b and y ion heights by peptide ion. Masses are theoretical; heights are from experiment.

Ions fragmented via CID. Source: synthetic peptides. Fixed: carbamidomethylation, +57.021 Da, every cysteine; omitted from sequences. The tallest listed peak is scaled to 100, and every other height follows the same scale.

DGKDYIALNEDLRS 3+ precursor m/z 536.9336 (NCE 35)
262.151 ... 18 = y(2),
301.151 ... 4 = b(3),
310.156 ... 3 = y(5)^2,
346.666 ... 5 = b(6)^2,
367.177 ... 25 = y(6)^2,
375.235 ... 19 = y(3),
382.185 ... 31 = b(7)^2,
416.178 ... 12 = b(4),
423.719 ... 34 = y(7)^2,
438.727 ... 74 = b(8)^2,
459.238 ... 17 = y(8)^2,
490.262 ... 45 = y(4),
495.748 ... 22 = b(9)^2,
515.780 ... 7 = y(9)^2,
560.269 ... 43 = b(10)^2,
579.241 ... 7 = b(5),
617.783 ... 16 = b(11)^2,
619.305 ... 37 = y(5),
674.325 ... 17 = b(12)^2,
692.325 ... 32 = b(6),
733.348 ... 67 = y(6),
752.376 ... 100 = b(13)^2,
763.362 ... 90 = b(7),
846.432 ... 9 = y(7),
876.446 ... 23 = b(8),
917.469 ... 3 = y(8),
990.489 ... 2 = b(9)

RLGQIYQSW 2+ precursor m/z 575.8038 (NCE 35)
205.097 ... 32 = y(1),
270.192 ... 4 = b(2),
292.129 ... 74 = y(2),
327.214 ... 1 = b(3),
420.188 ... 17 = y(3),
430.243 ... 4 = b(7)^2,
455.272 ... 22 = b(4),
473.759 ... 20 = b(8)^2,
568.357 ... 68 = b(5),
583.251 ... 8 = y(4),
696.335 ... 11 = y(5),
731.420 ... 41 = b(6),
824.394 ... 1 = y(6),
859.478 ... 100 = b(7),
881.415 ... 3 = y(7),
946.510 ... 62 = b(8)

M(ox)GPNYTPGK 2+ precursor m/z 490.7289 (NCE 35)
147.113 ... 3 = y(1),
204.134 ... 5 = y(2),
205.064 ... 9 = b(2),
283.153 ... 5 = y(5)^2,
301.187 ... 100 = y(3),
302.117 ... 13 = b(3),
402.235 ... 34 = y(4),
416.160 ... 6 = b(4),
565.298 ... 10 = y(5),
579.223 ... 17 = b(5),
679.341 ... 4 = y(6),
680.271 ... 37 = b(6),
776.394 ... 24 = y(7),
777.324 ... 9 = b(7),
833.415 ... 6 = y(8),
834.345 ... 6 = b(8)